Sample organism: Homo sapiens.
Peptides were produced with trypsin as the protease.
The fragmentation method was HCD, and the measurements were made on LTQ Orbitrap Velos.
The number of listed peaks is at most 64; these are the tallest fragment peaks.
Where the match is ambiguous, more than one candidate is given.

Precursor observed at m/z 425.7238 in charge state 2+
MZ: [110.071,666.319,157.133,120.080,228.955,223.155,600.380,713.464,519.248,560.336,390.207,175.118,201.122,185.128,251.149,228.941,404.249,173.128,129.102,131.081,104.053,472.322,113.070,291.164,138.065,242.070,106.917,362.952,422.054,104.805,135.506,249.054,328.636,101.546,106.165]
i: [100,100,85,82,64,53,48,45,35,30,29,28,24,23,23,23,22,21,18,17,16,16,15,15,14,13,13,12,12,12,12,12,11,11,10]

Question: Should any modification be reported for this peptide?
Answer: No.

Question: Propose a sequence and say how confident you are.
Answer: ALFESQR
Reliability: 0.95

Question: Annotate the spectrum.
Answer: 175.12 y1; 390.21 y3; 519.25 y4; 666.32 y5; 185.13 b2; 157.13 a2; 120.08 imm F

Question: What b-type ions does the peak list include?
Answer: b2.

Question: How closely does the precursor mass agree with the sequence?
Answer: With a calculated m/z of 425.7245, the error comes to -1.7 ppm.

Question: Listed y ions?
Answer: y1, y3, y4 and y5.